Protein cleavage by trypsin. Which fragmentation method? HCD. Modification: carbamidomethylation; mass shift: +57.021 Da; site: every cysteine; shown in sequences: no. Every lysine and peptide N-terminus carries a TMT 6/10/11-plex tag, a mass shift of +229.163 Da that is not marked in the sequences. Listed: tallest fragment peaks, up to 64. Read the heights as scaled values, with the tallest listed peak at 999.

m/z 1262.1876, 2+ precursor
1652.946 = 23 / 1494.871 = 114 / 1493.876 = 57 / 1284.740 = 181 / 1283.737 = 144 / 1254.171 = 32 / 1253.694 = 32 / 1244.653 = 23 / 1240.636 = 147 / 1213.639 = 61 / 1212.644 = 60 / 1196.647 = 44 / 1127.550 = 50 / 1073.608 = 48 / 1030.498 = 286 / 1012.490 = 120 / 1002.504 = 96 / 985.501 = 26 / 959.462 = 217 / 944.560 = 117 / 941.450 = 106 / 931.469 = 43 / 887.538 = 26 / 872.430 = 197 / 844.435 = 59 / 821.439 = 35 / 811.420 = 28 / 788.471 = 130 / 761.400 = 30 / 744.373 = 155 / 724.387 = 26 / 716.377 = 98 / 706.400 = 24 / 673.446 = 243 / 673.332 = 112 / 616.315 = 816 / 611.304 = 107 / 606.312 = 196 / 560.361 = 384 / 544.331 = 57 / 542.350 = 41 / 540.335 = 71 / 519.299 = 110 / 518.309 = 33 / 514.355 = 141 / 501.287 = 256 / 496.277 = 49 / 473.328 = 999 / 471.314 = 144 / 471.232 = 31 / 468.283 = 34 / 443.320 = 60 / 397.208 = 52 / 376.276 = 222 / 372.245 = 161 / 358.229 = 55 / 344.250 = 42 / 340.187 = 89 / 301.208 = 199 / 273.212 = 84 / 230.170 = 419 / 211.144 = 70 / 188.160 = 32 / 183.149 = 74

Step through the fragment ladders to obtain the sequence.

The precursor's neutral mass is 2522.361 Da, given m/z 1262.1876 and charge 2+.

y ions in order from the C-terminus, measured from water plus a proton (19.018):
y1 376.276: +357.258 = K(+229.16)
y2 473.328: +97.052 = P
y3 560.361: +87.033 = S
y4 673.446: +113.085 = L/I
y5 788.471: +115.025 = D
y6 887.538: +99.067 = V
y7 944.560: +57.022 = G
y8 1073.608: +129.048 = E
y10 1283.737: +210.129 = maybe L/I + P; order not shown
y12 1493.876: +210.139 = maybe L/I + P; order not shown
From the last y ion to the intact peptide (MH+): 1029.49 = a gap, left open

b ladder from the N-terminus, baseline proton = 1.007:
b1 301.208: +300.201 = A with the terminal +229.16
b2 372.245: +71.037 = A
b3 501.287: +129.042 = E
b4 616.315: +115.028 = maybe D
b5 673.332: +57.017 = G
b6 744.373: +71.041 = A
b7 872.430: +128.057 = Q
b8 959.462: +87.032 = S
b9 1030.498: +71.036 = A
b10 1127.550: +97.052 = P
b11 1240.636: +113.086 = L/I

These singly charged ions give only part of the sequence: AAE<115.028>GAQSAPL<210.129>EGVDLSPK. L stands for leucine or isoleucine, which have the same mass.

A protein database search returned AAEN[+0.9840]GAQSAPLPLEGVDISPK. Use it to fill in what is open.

115.028 = N[+0.9840] (calculated 115.027)
210.129 = PL (calculated 210.137)
The peptide's calculated mass is 2522.363 Da.

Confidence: 99%
Identified fragments:
PL-28 internal	183.149
PL internal	211.144
intact tag	230.170
a1	273.212
b1	301.208
PLE internal	340.187
a2	344.250
b2	372.245
y1	376.276
PLEG internal	397.208
y2	473.328
PLEGV internal	496.277
b3	501.287
y3-18	542.350
y3	560.361
PLEGVD internal	611.304
b4	616.315
b5	673.332
y4	673.446
a6	716.377
b6	744.373
y5	788.471
a7	844.435
b7	872.430
y6	887.538
a8	931.469
b8-18	941.450
y7	944.560
b8	959.462
a9	1002.504
b9-18	1012.490
b9	1030.498
y8	1073.608
b10	1127.550
a11	1212.644
a11 isotope	1213.639
b11	1240.636
y10	1283.737
y10 isotope	1284.740
y12	1493.876